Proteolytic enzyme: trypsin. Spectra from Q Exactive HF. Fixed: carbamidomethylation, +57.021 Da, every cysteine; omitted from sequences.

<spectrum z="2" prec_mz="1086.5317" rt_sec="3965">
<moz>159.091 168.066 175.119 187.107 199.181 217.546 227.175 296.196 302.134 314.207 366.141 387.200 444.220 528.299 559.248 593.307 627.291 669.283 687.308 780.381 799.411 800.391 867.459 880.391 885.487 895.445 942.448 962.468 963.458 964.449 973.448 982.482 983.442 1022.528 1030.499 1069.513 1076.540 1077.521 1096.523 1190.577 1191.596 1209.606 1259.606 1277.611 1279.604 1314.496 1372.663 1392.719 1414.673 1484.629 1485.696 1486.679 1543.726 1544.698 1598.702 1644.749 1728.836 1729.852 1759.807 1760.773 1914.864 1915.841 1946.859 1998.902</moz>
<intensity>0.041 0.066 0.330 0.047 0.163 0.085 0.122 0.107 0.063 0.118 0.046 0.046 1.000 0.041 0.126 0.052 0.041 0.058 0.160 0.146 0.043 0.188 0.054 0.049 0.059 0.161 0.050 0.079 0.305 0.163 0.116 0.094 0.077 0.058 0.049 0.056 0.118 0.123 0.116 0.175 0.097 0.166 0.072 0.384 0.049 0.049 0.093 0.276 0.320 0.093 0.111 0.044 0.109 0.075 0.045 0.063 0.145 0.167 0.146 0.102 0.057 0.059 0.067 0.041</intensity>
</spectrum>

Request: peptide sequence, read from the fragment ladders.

The precursor ion at m/z 1086.5317 carries charge 2+, so its neutral mass is 2171.049 Da.

From the C-terminus, the y series, with water plus one proton (19.018) as its origin:
y1 175.119: +156.101 = R
y3 387.200: +212.081 = a gap consistent with D + P
y4 444.220: +57.020 = G
y5 559.248: +115.028 = tentatively D
y6 687.308: +128.060 = Q
y7 800.391: +113.083 = L/I
y8 963.458: +163.067 = Y
y9 1076.540: +113.082 = L/I
y10 1190.577: +114.037 = N
y11 1277.611: +87.034 = S
y12 1414.673: +137.062 = H
y13 1543.726: +129.053 = E
y15 1759.807: +216.081 = a gap consistent with D + T, or E + S
Remainder from the last y ion to MH+: 412.25 = a gap, not read here

Stepping through the b ions from the N-terminus, beginning from a proton (1.007):
b2 227.175: +226.168 = tentatively L/I + L/I
b3 314.207: +87.032 = S
b5 528.299: +214.092 = a gap consistent with D + V
b? 895.445: +367.146 = a gap, not read here
b? 982.482: +87.037 = S
b? 1096.523: +114.041 = N
b? 1209.606: +113.083 = L/I
b? 1372.663: +163.057 = Y
b? 1728.836: +356.173 = a gap, not read here

From b 314.207, y 1759.807 and the neutral mass: 99.05 = V
From b 528.299, y 1759.807 and the neutral mass: 115.04 = D
From b 528.299, y 1543.726 and the neutral mass: 101.04 = T

What the steps support is [226.168 Da]SVDTEHSNLYLQ[115.028 Da]G[212.081 Da]R; they leave the rest open. Read L as L or I.

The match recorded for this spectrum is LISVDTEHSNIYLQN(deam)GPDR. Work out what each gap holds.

Gap 226.168 -> LI (226.168)
Gap 115.028 -> N(deam) (115.027)
Gap 212.081 -> PD (212.080)
Total: 2171.049 Da calculated, 2171.049 Da from the precursor.

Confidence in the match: almost certain
Fragment ions:
mz,ion
444.220,y4
1277.611,y11
175.119,y1
1414.673,y12
963.458,y8
800.391,y7
1190.577,y10
1729.852,b15 isotope
1209.606,b11
964.449,y17-H2O^2+
199.181,a2
895.445,b8
687.308,y6
1759.807,y15
1728.836,b15
559.248,y5
1077.521,precursor-H2O^2+
227.175,b2
1076.540,y9
314.207,b3
1096.523,b10
973.448,y17^2+
1543.726,y13
296.196,b3-H2O
1191.596,b11-H2O
982.482,b9
1372.663,b12
1259.606,y11-H2O
1644.749,y14
302.134,internal SVD
669.283,y6-H2O
867.459,a8
880.391,y15^2+
187.107,internal SV
387.200,y3
528.299,b5